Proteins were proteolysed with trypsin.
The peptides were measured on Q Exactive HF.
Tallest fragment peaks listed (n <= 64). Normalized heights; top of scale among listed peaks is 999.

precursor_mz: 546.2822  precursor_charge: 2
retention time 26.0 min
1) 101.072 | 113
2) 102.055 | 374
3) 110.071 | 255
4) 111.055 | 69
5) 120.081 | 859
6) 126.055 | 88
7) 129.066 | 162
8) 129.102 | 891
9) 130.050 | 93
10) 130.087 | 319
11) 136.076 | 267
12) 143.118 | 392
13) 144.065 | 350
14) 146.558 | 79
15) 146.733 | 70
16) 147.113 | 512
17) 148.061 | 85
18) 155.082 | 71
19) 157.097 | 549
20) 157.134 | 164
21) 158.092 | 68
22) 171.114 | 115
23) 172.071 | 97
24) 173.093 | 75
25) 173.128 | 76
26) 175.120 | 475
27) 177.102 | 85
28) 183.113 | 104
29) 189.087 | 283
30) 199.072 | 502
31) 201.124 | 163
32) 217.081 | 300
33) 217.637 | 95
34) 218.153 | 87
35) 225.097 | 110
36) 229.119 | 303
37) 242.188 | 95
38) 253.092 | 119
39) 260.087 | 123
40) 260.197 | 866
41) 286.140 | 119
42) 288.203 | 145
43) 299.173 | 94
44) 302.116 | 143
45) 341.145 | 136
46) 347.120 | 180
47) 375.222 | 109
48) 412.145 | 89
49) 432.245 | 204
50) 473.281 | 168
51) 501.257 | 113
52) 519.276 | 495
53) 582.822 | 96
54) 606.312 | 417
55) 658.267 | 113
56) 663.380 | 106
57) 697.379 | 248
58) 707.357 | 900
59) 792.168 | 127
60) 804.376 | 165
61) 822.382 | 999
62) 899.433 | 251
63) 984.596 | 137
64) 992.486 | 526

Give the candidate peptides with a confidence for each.
1) VGLDTSSGDLK	0.99

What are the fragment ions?
129.102 [a2]; 130.087 [y1-NH3]; 143.118 [GL-CO internal]; 147.113 [y1]; 157.097 [b2]; 171.114 [GL internal]; 189.087 [TS internal]; 199.072 [DT-H2O internal]; 201.124 [LD-CO internal]; 217.081 [DT internal]; 229.119 [LD internal]; 242.188 [a3]; 260.087 [SGD internal]; 260.197 [y2]; 286.140 [GLD internal]; 347.120 [SSGD internal]; 375.222 [y3]; 432.245 [y4]; 519.276 [y5]; 606.312 [y6]; 707.357 [y7]; 804.376 [y8-H2O]; 822.382 [y8]; 992.486 [y10]